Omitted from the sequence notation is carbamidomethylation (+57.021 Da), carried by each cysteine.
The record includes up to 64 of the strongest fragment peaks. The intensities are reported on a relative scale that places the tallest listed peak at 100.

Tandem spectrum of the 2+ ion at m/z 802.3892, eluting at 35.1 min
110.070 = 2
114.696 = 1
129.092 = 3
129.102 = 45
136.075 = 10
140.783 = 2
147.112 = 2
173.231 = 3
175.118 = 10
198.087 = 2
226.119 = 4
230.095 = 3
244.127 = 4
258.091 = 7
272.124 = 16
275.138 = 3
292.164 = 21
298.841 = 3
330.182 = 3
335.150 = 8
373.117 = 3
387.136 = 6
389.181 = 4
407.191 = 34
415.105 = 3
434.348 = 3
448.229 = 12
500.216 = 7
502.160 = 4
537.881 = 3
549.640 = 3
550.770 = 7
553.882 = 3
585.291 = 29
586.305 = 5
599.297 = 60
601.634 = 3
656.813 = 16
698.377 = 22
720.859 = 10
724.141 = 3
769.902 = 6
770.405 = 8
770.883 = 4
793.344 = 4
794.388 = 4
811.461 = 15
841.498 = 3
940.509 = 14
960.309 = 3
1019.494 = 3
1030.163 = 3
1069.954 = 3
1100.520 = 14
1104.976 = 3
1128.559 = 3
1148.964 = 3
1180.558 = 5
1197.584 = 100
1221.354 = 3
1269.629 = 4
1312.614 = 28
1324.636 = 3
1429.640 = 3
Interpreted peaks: y1 +R at 175.118, y2 +C at 335.150, y3 +L at 448.229, y4 +H at 585.291, y5 +L at 698.377, y6 +L at 811.461, y7 +E at 940.509, y8 +C at 1100.520, y8++ at 550.770, y9 +P at 1197.584, y9++ at 599.297, y10 +D at 1312.614, y10++ at 656.813, y11++ +K at 720.859, b2 +YK at 292.164, b3 +D at 407.191, b8 at 1019.494, b10 +HL at 1269.629, b11 +C at 1429.640, y9-NH3 at 1180.558, b2-NH3 at 275.138, b3-H2O at 389.181, int PC-CO at 230.095, int KD at 244.127, int PC at 258.091, int DPC at 373.117, int PCE at 387.136, int PCEL at 500.216, int DPCE at 502.160, Imm-H at 110.070, Imm-Y at 136.075
Sequences that fit: {"YKDPCELLHLCR": "99%"}
Formula: C69H110N20O20S2; Precursor mass error: -0.5 ppm; Measured neutral mass: 1602.764 Da; Order taken from the database: none

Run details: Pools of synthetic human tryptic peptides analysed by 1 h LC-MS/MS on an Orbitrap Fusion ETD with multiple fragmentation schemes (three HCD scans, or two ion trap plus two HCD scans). The sample: run type: standard. Fragmented using HCD. Source: synthetic peptides.